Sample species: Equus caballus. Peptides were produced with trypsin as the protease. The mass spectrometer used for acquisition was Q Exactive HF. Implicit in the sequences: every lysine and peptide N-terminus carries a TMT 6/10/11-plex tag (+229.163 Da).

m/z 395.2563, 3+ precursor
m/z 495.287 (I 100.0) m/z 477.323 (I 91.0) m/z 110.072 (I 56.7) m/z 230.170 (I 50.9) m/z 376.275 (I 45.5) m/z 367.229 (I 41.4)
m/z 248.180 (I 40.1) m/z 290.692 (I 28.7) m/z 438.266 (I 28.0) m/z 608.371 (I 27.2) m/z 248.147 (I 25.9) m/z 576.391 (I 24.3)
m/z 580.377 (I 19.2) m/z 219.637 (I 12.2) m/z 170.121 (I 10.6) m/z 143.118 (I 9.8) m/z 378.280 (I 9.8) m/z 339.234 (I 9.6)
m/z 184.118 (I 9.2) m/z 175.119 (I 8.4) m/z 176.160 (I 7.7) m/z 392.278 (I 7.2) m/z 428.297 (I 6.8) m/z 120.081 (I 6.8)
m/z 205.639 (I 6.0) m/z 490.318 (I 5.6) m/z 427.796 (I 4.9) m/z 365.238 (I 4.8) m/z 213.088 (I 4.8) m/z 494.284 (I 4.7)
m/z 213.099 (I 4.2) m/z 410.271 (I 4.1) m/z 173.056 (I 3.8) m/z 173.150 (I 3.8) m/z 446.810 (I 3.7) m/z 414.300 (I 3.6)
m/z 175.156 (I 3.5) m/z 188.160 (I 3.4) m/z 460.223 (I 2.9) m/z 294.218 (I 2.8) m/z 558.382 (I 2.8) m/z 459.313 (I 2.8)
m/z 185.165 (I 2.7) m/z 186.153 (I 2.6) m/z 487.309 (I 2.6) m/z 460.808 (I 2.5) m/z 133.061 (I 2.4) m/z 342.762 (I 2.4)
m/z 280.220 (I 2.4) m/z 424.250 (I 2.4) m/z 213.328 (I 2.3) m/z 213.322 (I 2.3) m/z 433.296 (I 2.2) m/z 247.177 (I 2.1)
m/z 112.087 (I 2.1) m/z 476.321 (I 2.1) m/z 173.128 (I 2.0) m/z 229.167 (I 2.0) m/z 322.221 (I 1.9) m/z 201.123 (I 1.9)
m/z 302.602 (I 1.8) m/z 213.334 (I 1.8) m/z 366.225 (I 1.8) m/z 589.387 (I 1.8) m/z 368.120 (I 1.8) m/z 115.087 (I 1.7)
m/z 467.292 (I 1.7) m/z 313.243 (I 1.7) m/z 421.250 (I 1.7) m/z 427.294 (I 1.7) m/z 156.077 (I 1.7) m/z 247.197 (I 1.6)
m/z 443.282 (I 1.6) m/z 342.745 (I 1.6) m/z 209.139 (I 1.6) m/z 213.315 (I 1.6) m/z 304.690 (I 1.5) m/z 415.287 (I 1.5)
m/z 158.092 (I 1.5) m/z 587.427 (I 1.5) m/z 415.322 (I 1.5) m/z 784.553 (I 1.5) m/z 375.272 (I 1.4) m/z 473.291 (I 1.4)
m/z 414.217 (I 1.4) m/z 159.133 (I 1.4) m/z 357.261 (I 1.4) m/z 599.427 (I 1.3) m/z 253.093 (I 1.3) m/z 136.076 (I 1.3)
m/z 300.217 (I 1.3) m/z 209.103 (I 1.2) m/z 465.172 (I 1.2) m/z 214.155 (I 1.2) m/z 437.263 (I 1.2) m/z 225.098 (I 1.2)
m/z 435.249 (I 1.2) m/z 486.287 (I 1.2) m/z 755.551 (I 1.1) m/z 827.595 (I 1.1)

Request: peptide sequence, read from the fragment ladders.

The uncharged mass of the precursor at m/z 395.2563 (3+) is 1182.747 Da.

y series read C-terminus first; origin at water plus a proton (19.018):
y1 376.275: +357.257 = K(+229.16)
y2 477.323: +101.048 = T
y3 576.391: +99.068 = V
Difference between MH+ and the last y ion: 607.36 = an unresolved gap

For the b series, read from the N-terminus and start from a proton (1.007):
b1 367.229: +366.222 = H with the terminal +229.16
b2 438.266: +71.037 = A
b3 495.287: +57.021 = G
b4 608.371: +113.084 = L/I
Gap between the last b ion and the whole peptide (MH+, less water): 557.37 = an unresolved gap

The matched peptide reads HAGIVTK and has a calculated mass of 1182.749 Da. The masses do not tell L from I, so that choice is not read from the ladders.

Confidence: high, 99%
Annotated peaks: {"H immonium": 110.07, "internal-VT-28": 173.13, "b1^2": 184.12, "internal-VT": 201.12, "b2^2": 219.64, "whole tag": 230.17, "b3^2": 248.15, "b4^2": 304.69, "a1": 339.23, "y5-17^2": 365.24, "b1": 367.23, "y1": 376.28, "a2": 410.27, "b2": 438.27, "y2-18": 459.31, "a3": 467.29, "y2": 477.32, "b3": 495.29, "y3-18": 558.38, "y3": 576.39, "a4": 580.38, "b4": 608.37}